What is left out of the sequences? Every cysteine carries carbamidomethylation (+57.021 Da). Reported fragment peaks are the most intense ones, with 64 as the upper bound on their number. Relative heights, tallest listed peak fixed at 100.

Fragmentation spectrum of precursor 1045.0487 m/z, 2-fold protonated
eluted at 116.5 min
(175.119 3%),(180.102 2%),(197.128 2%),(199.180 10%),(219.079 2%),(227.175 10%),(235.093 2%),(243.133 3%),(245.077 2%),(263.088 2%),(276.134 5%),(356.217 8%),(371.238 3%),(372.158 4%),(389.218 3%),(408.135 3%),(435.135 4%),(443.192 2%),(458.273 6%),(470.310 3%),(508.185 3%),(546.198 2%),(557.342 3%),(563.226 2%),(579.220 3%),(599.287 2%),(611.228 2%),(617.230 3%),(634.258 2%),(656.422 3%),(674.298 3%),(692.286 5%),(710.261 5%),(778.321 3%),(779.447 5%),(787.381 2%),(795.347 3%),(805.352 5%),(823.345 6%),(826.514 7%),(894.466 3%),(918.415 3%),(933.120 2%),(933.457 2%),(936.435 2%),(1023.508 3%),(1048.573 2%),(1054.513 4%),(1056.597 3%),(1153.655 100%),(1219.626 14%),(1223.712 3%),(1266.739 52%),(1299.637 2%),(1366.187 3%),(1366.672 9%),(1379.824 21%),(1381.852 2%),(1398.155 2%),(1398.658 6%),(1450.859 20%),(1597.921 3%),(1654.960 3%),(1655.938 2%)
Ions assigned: y1 175.119, y3 371.238, y4 458.273, y5 557.342, y8 826.514, y10 1056.597, y11 1153.655, y12 1266.739, y13 1379.824, y14 1450.859, y15 1597.921, y16 1654.960, b2 263.088, b4 435.135, b7 710.261, b8 823.345, b9 936.435, b2-H2O 245.077, b9-H2O 918.415, a2 235.093, a8 795.347, internal PV 197.128, internal IL-CO 199.180, internal IL 227.175, internal GFA 276.134, internal GFAI 389.218
Match: MMGDGFAILPTEGIVVSPVR [almost certain, 99%]
Mods: none
Molecular formula: C93H153N23O27S2
Explained intensity: 68%
Bond coverage: 13 of 19
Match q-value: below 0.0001
Source protein: PTS system glucose-specific transporter subunit IICBA (BATR1942_04710, A0ABM5LVL4)
Protein positions: 575-594
Protein's organism: Bacillus atrophaeus

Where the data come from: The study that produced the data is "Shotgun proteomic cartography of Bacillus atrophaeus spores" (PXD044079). Species of origin: Bacillus atrophaeus ATCC 9372. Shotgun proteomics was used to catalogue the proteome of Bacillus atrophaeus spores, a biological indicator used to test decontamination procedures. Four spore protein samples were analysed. Spore proteins briefly migrated on SDS-PAGE, excised as a single band, trypsin digested, and analysed by LC-MS/MS on a Q Exactive HF. Conditions of this sample: strain: ATCC 9372; material: spores; extract: SDS-PAGE single band, trypsin digest. The proteins had been digested by trypsin. The spectra were recorded on Q Exactive HF.